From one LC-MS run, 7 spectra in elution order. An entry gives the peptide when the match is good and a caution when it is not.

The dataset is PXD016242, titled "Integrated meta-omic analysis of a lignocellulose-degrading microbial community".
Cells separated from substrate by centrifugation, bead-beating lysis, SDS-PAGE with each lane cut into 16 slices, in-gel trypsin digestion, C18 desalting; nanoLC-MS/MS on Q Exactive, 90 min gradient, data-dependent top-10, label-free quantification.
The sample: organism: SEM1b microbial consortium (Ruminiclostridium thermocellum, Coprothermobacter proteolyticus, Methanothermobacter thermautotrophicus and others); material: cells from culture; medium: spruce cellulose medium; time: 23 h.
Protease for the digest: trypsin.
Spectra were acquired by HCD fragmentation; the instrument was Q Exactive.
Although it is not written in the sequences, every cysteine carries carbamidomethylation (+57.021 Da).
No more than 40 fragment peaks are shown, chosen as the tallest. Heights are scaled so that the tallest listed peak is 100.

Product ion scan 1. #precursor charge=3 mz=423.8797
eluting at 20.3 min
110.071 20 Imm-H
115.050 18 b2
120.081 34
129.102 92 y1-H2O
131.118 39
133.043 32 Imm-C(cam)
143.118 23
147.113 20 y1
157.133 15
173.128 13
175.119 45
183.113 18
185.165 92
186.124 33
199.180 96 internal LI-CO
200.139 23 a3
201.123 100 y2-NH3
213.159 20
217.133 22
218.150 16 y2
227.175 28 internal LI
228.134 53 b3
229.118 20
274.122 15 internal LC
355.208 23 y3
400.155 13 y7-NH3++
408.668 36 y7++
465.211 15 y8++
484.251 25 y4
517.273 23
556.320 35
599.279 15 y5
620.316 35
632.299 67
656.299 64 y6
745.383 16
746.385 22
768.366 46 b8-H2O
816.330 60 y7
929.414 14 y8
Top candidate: GGLILCGN(deam)EHAK 0.99

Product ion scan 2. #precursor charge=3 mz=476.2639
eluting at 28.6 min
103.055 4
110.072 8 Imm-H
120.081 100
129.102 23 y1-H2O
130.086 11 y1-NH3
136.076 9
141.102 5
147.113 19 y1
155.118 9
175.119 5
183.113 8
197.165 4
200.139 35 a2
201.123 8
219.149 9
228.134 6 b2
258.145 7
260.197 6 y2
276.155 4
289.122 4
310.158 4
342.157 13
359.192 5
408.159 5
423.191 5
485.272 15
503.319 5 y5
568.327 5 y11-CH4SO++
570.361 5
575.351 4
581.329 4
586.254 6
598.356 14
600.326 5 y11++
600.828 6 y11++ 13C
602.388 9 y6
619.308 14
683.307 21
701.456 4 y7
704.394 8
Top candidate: NIM(ox)VN(deam)HVVAATLK 0.85 / NIMVN(deam)H(ox)VVAATLK 0.10

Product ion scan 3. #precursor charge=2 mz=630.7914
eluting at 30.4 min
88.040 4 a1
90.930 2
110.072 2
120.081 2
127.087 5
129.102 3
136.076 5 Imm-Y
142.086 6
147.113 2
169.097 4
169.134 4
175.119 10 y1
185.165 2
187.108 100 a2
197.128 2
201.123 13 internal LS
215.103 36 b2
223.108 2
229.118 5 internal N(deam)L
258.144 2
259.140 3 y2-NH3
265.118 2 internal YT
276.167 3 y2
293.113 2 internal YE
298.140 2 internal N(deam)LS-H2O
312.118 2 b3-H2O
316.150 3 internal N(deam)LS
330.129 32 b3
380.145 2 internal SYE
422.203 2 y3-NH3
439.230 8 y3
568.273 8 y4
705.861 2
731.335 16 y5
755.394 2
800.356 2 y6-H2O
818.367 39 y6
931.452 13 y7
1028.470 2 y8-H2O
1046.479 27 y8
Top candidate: DVN(deam)LSYEYTR 0.99

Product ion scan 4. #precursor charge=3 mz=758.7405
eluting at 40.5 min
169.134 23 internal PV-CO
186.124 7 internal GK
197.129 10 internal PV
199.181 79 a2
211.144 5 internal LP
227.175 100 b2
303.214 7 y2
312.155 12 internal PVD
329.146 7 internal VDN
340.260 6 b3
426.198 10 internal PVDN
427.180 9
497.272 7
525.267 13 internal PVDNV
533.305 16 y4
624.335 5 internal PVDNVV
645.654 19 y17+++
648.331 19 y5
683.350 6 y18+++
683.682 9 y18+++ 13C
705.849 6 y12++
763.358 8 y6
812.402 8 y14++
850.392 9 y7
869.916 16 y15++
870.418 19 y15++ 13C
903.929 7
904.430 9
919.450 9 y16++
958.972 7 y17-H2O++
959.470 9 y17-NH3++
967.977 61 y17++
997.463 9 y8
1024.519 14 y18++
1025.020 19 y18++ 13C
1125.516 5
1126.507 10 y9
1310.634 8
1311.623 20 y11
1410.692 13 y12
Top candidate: LLLPVDNVVGKEFSN(deam)DTERK 0.99

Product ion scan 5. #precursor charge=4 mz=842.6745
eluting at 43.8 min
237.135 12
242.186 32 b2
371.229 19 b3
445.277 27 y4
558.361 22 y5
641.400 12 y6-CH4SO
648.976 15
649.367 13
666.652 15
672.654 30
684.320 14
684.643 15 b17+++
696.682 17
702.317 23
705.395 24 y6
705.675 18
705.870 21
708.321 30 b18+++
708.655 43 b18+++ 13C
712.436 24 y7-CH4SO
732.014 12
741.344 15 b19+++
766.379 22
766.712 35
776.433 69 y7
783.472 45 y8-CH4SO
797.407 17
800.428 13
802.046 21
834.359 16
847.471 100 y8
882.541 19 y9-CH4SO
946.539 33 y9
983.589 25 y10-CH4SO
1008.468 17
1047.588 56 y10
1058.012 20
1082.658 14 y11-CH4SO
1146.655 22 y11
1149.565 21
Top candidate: LKEECDIPIFH(ox)DDQHGTAVVTVAAM(ox)INALK 0.10 / LKEECDIPIFHDDQH(ox)GTAVVTVAAM(ox)INALK 0.10 / LKEECDIP(ox)IFHDDQHGTAVVTVAAM(ox)INALK 0.10

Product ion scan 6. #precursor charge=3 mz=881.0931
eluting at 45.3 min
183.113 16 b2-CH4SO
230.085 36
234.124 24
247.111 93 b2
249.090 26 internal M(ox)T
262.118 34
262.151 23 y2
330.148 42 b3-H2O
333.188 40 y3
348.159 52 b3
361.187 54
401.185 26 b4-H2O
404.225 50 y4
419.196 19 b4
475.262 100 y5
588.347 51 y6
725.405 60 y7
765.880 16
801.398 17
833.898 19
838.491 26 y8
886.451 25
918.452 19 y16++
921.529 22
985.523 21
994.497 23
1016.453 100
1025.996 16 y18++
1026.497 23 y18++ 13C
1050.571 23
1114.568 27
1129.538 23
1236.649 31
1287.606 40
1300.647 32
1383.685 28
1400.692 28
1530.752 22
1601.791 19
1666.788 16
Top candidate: VM(ox)TATASQGLAFM(diox)WEMLHIAAASR 0.50 / VM(ox)TATASQGLAFMWEM(diox)LHIAAASR 0.30 / VM(ox)TATASQGLAFMW(diox)EMLHIAAASR 0.10

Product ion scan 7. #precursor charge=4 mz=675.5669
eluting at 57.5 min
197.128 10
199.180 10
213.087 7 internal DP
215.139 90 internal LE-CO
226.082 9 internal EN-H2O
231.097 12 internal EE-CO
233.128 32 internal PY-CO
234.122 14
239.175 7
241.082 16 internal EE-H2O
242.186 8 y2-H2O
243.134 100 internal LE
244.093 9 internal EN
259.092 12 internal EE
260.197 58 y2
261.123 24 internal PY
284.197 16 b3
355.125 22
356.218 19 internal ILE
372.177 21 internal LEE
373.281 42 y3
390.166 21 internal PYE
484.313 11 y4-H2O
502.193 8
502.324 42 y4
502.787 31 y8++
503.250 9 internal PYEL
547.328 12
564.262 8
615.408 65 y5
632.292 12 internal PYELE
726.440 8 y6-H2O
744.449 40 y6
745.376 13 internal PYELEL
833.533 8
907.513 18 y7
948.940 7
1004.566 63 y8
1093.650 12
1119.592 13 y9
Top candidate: GILEENFFDM(ox)SKEDPYELELLK + an aluminium ion in place of three protons (+23.958 Da) (site open) 0.40